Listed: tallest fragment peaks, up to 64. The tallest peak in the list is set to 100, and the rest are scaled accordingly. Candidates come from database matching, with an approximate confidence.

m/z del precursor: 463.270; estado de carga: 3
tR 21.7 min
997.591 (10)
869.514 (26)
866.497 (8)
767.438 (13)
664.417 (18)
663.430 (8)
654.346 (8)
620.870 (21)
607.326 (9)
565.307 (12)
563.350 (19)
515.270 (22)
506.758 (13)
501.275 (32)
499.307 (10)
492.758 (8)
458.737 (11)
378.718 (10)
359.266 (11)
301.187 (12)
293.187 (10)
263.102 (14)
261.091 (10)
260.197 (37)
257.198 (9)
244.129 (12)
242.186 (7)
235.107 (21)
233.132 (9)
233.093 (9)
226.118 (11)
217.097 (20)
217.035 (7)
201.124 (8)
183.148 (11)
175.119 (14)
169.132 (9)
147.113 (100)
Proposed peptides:
1) FDKKGPNEIVLK | 0.99
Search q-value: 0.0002; Neutral mass: 1386.788 Da; Order not shown by the fragments: G5-E8
Assignments: 147.113 = y_1 | 235.107 = a_2 | 242.186 = y_2-H2O | 244.129 = int(DK) | 257.198 = int(KK) | 260.197 = y_2 | 263.102 = b_2 | 359.266 = y_3 | 458.737 = b_8 2+ | 499.307 = y_9 2+ | 501.275 = b_4-H2O | 506.758 = b_9-NH3 2+ | 515.270 = b_9 2+ | 563.350 = y_10 2+ | 620.870 = y_11 2+ | 869.514 = y_8 | 997.591 = y_9

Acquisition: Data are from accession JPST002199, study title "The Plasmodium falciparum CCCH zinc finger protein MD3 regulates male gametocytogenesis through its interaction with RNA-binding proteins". The enzyme used for digestion was trypsin. Fragmentation was done with HCD.